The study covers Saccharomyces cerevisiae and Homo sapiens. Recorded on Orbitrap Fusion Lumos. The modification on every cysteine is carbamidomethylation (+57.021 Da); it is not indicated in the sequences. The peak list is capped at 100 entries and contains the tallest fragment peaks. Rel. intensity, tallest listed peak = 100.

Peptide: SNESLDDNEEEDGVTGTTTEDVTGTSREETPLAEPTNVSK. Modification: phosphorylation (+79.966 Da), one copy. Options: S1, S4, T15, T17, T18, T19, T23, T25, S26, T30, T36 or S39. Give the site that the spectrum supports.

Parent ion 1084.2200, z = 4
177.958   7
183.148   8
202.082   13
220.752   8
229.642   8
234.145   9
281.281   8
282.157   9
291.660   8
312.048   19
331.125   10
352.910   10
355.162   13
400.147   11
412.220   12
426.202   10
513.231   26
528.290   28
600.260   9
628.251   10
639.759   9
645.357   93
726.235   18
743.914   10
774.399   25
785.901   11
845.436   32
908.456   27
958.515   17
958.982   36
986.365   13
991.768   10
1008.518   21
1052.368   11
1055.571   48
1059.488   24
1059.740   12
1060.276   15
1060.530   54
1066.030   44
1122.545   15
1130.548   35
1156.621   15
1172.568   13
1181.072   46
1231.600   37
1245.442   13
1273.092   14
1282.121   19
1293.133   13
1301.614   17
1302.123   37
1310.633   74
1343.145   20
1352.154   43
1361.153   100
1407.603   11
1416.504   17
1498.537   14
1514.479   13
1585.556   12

Evidence: b(2) at 202.082 and b(3) at 331.125. Fits S4. Does not fit S1. Supporting ion data: b(6) at 726.235, y(26) 2+ at 1361.153 and b(13) at 1514.479. Fit: S4, not T15. Placement on S4 fits y(24) 2+ at 1282.121, y(25) 2+ at 1310.633 and y(26) 2+ at 1361.153; placement on T17 does not. Result: site S4, SNES[Phospho]LDDNEEEDGVTGTTTEDVTGTSREETPLAEPTNVSK.

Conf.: high
What each peak is: 1361.15 (y(26) 2+), 645.36 (y(6)), 1310.63 (y(25) 2+), 1055.57 (y(10)), 1181.07 (y(22) 2+), 1066.03 (y(20) 2+), 1352.15 (y(26)-H2O 2+), 1231.60 (y(23) 2+), 1302.12 (y(25)-NH3 2+), 958.98 (y(18) 2+), 1130.55 (y(21) 2+), 845.44 (y(8)), 528.29 (y(10) 2+), 908.46 (y(17) 2+), 513.23 (b(5)-H3PO4), 774.40 (y(7)), 1008.52 (y(19) 2+), 1282.12 (y(24) 2+), 726.24 (b(6)), 958.52 (y(9)), 1416.50 (b(13)-H3PO4), 1156.62 (y(11)), 202.08 (b(2)), 1514.48 (b(13)), 986.37 (b(9)-H3PO4), 1172.57 (y(22)-NH3 2+), 412.22 (int PTNV), 400.15 (b(4)-H3PO4), 785.90 (y(14) 2+), 331.13 (b(3)), 628.25 (b(6)-H3PO4), 234.15 (y(2))